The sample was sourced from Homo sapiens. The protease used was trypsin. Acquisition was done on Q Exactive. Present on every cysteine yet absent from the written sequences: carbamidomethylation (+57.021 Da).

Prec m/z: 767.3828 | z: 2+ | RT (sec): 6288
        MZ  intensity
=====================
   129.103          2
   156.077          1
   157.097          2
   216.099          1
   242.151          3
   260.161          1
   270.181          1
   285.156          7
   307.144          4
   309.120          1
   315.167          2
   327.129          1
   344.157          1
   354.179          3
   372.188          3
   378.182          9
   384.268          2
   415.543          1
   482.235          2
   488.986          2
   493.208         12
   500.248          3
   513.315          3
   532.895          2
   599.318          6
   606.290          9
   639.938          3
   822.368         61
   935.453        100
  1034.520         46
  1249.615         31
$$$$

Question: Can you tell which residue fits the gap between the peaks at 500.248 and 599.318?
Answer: gap=99.070; residue=valine (V); residue mass=99.068

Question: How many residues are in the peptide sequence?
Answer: A total of 13 residues.

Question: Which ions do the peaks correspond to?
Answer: y2 +CK at 307.144, y3 +A at 378.182, y4 +D at 493.208, y5 +L at 606.290, y7 +SE at 822.368, y8 +I at 935.453, y9 +V at 1034.520, y11 +SQ at 1249.615, b1 +(carb)-L at 157.097, b2 +Q at 285.156, b3 +S at 372.188, b4 +Q at 500.248, b5 +V at 599.318, b3-18 at 354.179, b4-18 at 482.235, a1 at 129.103, int QS at 216.099, int SQV at 315.167, int QSQ at 344.157

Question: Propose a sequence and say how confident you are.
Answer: (carb)-LQSQVISELDACK
Probability correct: 90%